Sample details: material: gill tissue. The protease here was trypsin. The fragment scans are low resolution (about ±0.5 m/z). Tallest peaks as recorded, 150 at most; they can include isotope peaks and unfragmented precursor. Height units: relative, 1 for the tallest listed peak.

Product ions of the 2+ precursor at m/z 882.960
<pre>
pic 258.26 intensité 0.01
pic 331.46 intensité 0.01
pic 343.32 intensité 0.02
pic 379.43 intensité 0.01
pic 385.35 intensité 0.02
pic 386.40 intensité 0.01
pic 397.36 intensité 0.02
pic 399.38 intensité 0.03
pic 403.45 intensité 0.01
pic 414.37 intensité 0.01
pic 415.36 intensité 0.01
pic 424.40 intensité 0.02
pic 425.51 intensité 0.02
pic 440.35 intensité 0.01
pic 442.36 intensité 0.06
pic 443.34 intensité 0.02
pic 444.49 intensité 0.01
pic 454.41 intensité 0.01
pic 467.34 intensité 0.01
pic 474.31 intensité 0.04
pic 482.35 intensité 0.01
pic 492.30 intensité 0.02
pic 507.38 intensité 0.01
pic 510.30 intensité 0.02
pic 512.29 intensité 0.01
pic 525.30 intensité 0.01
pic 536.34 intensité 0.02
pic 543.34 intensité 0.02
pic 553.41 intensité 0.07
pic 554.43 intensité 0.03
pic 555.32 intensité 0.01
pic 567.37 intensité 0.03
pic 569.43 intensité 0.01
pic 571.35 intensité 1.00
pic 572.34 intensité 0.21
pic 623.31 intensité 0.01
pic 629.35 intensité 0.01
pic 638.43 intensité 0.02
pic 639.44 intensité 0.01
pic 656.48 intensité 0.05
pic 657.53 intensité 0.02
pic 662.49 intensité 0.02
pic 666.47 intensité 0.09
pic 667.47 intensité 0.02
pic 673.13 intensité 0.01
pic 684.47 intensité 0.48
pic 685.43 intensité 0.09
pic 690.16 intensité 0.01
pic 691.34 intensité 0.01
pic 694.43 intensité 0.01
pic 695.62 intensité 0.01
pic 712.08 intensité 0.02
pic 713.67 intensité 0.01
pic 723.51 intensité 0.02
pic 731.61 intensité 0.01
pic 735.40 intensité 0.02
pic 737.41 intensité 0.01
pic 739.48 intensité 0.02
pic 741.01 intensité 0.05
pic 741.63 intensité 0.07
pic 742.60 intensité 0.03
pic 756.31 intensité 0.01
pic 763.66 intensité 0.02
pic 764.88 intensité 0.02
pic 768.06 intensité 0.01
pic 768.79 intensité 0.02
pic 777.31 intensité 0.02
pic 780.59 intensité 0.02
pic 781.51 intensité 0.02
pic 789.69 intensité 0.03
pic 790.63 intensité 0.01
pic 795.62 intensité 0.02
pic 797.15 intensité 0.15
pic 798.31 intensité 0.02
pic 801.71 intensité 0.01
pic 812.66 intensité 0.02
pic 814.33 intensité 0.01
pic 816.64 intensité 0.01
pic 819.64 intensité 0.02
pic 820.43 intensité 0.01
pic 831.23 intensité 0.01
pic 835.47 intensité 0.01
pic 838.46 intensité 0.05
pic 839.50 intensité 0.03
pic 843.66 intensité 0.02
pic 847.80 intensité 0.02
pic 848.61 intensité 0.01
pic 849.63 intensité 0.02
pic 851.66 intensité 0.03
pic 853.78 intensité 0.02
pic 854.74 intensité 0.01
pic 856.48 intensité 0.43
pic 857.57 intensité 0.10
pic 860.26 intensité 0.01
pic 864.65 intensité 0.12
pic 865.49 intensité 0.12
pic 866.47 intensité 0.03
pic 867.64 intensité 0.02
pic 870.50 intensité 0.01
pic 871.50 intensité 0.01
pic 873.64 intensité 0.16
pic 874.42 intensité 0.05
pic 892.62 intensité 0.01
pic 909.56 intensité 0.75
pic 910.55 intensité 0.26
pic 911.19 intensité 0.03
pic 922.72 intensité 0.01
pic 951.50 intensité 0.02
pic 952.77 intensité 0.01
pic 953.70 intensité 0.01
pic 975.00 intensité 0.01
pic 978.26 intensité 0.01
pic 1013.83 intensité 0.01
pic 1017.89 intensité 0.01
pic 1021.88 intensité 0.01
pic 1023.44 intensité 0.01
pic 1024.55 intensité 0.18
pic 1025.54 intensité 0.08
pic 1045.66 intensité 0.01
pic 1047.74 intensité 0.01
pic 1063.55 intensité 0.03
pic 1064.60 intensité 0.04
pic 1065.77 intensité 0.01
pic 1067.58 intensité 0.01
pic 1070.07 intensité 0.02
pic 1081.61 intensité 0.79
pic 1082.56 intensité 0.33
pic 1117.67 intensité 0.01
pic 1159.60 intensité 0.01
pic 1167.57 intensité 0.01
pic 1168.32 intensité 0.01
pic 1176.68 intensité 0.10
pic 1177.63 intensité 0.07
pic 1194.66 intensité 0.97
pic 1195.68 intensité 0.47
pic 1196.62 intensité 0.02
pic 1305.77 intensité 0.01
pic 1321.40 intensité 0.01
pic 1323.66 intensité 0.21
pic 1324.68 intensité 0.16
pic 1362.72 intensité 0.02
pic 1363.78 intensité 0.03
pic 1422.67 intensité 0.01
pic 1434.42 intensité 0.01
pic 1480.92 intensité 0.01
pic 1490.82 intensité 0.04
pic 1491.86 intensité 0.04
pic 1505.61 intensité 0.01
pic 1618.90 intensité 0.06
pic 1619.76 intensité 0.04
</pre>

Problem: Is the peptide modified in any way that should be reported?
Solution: None.

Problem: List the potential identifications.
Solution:
1. GDLGVEIGDPQLPAQQK (0.99)

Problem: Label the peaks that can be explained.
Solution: y5 or b6 571.35; y11 1194.66; y10 1081.61; y8 909.56; y6 684.47; y11 isotope 1195.68; b9 856.48; y10 isotope 1082.56; y8 isotope 910.55; y12 1323.66; y9 1024.55; y12 isotope 1324.68; y15++ 797.15; b9 isotope 857.57; b12-H2O or y11-H2O 1176.68; y6-H2O or b7-H2O 666.47; y6 isotope 685.43; y9 isotope 1025.54; b8 741.63; b5 442.36; b16 1618.90; b9-H2O 838.46; a7 656.48; b16 isotope 1619.76; b15 1490.82; y4 474.31; b15 isotope 1491.86; b8 isotope 742.60; b9-H2O isotope 839.50; y12++ 662.49; y13++ 712.08; y3-H2O 385.35; b5 isotope 443.34

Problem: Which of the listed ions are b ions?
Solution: b5, b8, b9, b15 and b16.